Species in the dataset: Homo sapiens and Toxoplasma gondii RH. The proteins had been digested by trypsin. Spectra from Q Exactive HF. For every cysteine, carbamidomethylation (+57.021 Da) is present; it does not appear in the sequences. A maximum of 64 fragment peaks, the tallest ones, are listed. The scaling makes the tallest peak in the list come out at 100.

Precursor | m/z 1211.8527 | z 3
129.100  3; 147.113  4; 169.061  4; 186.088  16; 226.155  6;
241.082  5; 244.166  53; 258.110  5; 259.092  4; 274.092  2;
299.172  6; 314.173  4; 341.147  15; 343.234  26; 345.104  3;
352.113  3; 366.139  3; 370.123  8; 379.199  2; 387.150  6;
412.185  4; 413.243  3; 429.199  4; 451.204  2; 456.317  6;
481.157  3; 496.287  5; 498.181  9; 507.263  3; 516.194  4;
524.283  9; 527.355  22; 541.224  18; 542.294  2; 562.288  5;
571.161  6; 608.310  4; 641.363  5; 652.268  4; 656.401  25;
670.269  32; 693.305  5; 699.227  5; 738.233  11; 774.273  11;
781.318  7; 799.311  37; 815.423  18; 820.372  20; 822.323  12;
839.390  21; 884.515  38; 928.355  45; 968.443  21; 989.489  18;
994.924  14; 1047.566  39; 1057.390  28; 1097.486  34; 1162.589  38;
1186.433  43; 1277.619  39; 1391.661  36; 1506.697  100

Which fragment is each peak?
147.11 -> y1 +K, 244.17 -> y2 +P, 343.23 -> y3 +V, 456.32 -> y4 +L, 527.36 -> y5 +A, 656.40 -> y6 +E, 884.52 -> y8 +DI, 1047.57 -> y9 +Y, 1162.59 -> y10 +D, 1277.62 -> y11 +D, 1391.66 -> y12 +N, 1506.70 -> y13 +D, 186.09 -> b2 +GQ, 299.17 -> b3 +L, 524.28 -> b6 +PGA, 839.39 -> b9 +DAE, 968.44 -> b10 +E, 1097.49 -> b11 +E, 226.16 -> y2-H2O, 169.06 -> b2-NH3, 379.20 -> b4-NH3, 507.26 -> b6-NH3, 496.29 -> a6, 241.08 -> int. EE-H2O, 258.11 -> int. EQ, 259.09 -> int. EE, 314.17 -> int. IEA, 341.15 -> int. PGAD, 345.10 -> int. DND, 387.15 -> int. EEQ, 412.19 -> int. PGADA, 413.24 -> int. EALV, 429.20 -> int. DIEA, 516.19 -> int. EEEQ, 541.22 -> int. PGADAE

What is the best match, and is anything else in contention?
GQLPGADAEEEEEEEQEEQDNDDYDIEALVPK [0.99]

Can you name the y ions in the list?
y1, y2, y3, y4, y5, y6, y8, y9, y10, y11, y12 and y13.

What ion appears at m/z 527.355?
What appears at m/z 527.355 is y5, namely the last 5 residues (ALVPK), charge 1+.